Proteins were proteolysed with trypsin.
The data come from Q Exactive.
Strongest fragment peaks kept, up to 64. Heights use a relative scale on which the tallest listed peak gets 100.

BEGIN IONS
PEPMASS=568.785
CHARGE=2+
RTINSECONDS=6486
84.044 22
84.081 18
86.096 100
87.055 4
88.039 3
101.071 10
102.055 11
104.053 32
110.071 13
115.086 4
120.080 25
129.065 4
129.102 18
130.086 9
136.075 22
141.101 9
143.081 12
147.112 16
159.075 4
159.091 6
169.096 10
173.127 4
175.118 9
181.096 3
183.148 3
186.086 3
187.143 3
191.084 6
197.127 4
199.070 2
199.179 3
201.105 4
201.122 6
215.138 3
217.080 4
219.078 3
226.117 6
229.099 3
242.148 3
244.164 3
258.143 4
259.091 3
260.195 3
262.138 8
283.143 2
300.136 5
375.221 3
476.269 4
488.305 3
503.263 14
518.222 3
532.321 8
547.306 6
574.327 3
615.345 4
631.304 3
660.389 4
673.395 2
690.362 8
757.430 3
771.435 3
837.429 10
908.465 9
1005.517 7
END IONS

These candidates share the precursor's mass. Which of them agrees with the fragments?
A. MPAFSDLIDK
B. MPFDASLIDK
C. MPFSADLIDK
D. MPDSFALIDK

Chosen: A (MPAFSDLIDK). Looking at matched b and y ions, we get 11 for A, 8 for B, 8 for C and 8 for D.

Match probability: 99%
Assigned peaks: 86.096 -> L/I immonium, 104.053 -> M immonium, 120.080 -> F immonium, 84.081 -> K-NH3 immonium, 129.102 -> y1-H2O, 147.112 -> y1, 503.263 -> y9++, 169.096 -> int(PA), 837.429 -> y7, 908.465 -> y8, 141.101 -> int(PA-CO), 130.086 -> y1-NH3, 262.138 -> y2, 690.362 -> y6, 1005.517 -> y9, 300.136 -> b3, 201.105 -> a2, 88.039 -> D immonium, 488.305 -> y4, 229.099 -> b2, 518.222 -> int(PAFSD), 375.221 -> y3, 631.304 -> int(PAFSDL)